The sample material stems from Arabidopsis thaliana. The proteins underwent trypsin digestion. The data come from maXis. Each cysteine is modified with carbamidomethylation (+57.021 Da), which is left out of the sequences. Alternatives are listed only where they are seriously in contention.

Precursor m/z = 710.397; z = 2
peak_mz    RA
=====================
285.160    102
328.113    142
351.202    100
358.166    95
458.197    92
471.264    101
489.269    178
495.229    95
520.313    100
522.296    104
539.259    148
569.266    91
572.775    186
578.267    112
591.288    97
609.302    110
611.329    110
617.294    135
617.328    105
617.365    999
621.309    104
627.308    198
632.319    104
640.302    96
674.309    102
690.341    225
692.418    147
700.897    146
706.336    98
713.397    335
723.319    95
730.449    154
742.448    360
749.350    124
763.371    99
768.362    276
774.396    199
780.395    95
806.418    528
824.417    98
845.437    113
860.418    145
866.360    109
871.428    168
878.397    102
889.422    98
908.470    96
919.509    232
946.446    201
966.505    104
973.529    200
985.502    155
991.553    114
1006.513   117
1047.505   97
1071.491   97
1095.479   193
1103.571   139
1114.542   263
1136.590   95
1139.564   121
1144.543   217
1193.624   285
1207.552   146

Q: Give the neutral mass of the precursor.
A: With 1.00728 as the proton mass, (m/z − 1.00728) × 2 = 1418.779 Da.

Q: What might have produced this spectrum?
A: LLGYENIPPYLK (99%)

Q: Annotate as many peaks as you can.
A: 520.313 (y_4), 617.365 (y_5), 730.449 (y_6), 973.529 (y_8), 1136.590 (y_9), 1193.624 (y_10), 690.341 (b_6)
Likely interfering peptide: TQTTHAQPDDLIDFFHLK (3+, m/z 709.69): 569.266 (b_5), 640.302 (b_6), 768.362 (b_7), 806.418 (y_6)